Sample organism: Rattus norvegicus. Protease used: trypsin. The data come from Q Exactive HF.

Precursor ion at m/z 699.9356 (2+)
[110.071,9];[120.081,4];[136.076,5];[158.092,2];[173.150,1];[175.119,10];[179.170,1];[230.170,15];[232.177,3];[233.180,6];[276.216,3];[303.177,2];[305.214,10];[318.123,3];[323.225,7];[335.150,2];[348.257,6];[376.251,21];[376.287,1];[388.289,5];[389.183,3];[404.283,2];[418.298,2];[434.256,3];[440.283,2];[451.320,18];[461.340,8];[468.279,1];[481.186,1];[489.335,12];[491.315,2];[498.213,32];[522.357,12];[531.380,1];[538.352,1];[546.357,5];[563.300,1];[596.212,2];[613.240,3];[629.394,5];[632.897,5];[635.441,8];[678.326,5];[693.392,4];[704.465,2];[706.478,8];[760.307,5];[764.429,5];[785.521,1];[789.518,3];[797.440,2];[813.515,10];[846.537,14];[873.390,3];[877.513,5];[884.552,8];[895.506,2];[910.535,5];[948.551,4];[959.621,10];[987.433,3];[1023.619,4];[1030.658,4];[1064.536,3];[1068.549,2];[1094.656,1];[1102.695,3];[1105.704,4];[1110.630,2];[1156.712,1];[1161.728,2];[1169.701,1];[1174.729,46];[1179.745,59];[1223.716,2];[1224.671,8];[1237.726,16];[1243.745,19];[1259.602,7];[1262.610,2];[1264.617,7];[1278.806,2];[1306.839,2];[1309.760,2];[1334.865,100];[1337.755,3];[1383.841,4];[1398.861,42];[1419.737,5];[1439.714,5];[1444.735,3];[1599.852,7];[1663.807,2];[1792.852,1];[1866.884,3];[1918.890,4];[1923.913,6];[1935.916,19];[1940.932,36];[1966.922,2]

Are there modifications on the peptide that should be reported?
Yes, namely a TMTpro tag on the N-terminus, oxidation on M4 and a TMTpro tag on K8.

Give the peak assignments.
1398.86 (precursor) | 376.25 (b1) | 451.32 (y1) | 846.54 (y6-CH4SO) | 522.36 (y2) | 489.34 (b2) | 305.21 (cleaved tag) | 813.52 (b6-CH4SO) | 959.62 (y7-CH4SO) | 884.55 (b7-CH4SO) | 706.48 (y4) | 461.34 (a2) | 635.44 (y3) | 348.26 (a1) | 546.36 (b3) | 877.51 (b6) | 910.54 (y6) | 629.39 (b4-CH4SO) | 764.43 (b5) | 693.39 (b4) | 948.55 (b7) | 1023.62 (y7) | 789.52 (y5-CH4SO)

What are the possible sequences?
(tmtpro)-AIGM(ox)ALAK(tmtpro) (prob. 99%)

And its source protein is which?
Methylglutaconyl-CoA hydratase, mitochondrial (Auh, F1LU71), residues 203 to 210.

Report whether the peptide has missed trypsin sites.
None were missed.

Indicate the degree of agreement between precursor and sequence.
The m/z calculates to 699.9354, so the error is +0.4 ppm.